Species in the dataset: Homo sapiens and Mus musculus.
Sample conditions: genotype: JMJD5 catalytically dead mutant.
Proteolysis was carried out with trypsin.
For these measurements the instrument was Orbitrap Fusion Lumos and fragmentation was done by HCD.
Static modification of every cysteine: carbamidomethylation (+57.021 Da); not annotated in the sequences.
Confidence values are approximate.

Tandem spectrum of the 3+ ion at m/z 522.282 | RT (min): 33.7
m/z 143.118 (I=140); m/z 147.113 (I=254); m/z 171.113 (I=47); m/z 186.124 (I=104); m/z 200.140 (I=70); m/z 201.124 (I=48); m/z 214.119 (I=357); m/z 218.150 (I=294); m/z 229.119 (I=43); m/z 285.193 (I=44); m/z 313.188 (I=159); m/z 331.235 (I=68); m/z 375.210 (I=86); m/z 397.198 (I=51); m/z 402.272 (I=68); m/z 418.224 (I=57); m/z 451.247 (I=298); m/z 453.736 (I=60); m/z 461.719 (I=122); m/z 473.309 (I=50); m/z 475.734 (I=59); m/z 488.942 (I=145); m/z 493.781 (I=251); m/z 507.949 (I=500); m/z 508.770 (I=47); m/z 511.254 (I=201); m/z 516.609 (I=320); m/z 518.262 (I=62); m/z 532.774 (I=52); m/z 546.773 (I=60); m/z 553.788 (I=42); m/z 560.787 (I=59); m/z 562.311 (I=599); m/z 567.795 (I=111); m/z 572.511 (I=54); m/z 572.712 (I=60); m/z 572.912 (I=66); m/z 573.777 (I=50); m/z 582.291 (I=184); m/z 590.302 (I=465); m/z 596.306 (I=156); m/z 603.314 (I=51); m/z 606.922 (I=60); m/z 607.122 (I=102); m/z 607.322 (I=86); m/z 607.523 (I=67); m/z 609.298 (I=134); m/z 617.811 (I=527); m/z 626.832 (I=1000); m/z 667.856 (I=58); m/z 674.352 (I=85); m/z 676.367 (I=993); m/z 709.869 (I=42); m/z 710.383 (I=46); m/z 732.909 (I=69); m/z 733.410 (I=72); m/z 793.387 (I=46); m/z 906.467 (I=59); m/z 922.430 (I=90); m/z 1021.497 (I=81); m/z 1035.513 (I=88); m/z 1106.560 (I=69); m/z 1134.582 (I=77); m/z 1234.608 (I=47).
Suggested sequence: (carb)-GLVEHGRNWAAIAK
Confidence in the match: 0.85
Lower-ranked matches: something unlisted (confidence 0.15)
Mods: carbamylation on the N-terminus
Monoisotopic mass: 1563.8270 Da
Explained intensity: 67%
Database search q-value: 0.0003
Measured neutral mass: 1563.824 Da
Order not shown by the fragments: G6-N8
Assigned peaks: 147.113 is y1+ | 186.124 is a2+ | 200.140 is y2-H2O+ | 201.124 is y2-NH3+ | 214.119 is b2+ | 218.150 is y2+ | 229.119 is int. VE | 285.193 is a3+ | 313.188 is b3+ | 331.235 is y3+ | 402.272 is y4+ | 418.224 is y11+++ | 451.247 is y12+++ | 453.736 is b8++ | 473.309 is y5+ | 488.942 is y13+++ | 493.781 is y9++ | 516.609 is p-NH3+++ | 546.773 is b9++ | 562.311 is y10++ | 573.777 is b10-NH3++ | 582.291 is b10++ | 609.298 is b11-NH3++ | 617.811 is b11++ | 626.832 is y11++ | 667.856 is y12-NH3++ | 674.352 is b12++ | 676.367 is y12++ | 709.869 is b13++ | 732.909 is y13++ | 733.410 is y13++ M+1 | 1234.608 is b11+